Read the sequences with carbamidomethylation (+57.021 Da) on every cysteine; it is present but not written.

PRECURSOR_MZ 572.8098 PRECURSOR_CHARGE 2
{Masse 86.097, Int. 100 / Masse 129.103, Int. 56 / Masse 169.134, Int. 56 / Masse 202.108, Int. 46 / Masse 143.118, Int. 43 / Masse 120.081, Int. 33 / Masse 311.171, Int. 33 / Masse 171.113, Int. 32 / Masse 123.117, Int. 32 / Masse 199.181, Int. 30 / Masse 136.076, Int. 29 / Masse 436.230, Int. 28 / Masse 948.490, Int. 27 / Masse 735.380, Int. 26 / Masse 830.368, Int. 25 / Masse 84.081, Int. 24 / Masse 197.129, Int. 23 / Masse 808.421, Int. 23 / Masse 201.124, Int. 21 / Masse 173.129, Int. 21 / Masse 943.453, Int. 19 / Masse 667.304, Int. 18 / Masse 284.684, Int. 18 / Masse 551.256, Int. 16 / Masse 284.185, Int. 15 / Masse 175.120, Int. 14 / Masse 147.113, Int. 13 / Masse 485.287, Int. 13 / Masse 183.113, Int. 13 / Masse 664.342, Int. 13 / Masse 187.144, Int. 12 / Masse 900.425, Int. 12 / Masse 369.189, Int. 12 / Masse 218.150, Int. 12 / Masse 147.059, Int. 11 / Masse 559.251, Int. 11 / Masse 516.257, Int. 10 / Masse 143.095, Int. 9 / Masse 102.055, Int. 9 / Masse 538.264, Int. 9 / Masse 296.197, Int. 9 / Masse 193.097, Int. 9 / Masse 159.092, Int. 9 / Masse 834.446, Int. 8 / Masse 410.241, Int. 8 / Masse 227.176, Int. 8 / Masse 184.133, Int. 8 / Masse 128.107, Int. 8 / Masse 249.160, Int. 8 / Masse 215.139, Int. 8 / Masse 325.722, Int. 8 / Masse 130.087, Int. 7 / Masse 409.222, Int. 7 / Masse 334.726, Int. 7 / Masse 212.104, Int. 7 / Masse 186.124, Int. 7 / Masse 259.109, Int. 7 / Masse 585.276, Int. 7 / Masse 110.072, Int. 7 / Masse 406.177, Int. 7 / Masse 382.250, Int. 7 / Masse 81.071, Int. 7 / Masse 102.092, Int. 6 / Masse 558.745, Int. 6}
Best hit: PVNVAIN[+0.9840]GFGR - confident, 99%
Mods: deamidation on N7
Calculated mass: 1143.6037 Da
Matched intensity: 34%
Cleavages seen: 7 of 10
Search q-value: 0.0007
Taxon: Ectocarpus siliculosus
Measured neutral mass: 1143.605 Da
Order not shown by the fragments: P1-V2, G8-G10
Marked peaks: 86.097 = imm(L/I); 169.134 = a2; 120.081 = imm(F); 311.171 = b3; 436.230 = y4; 948.490 = y9; 735.380 = y7; 197.129 = b2; 551.256 = y5; 175.120 = y1; 664.342 = y6; 834.446 = y8; 410.241 = b4

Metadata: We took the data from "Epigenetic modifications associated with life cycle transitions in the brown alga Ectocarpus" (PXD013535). Organism of origin: Ectocarpus siliculosus. Peptides were generated by digestion with trypsin. Fragmentation: HCD; instrument: Q Exactive HF-X.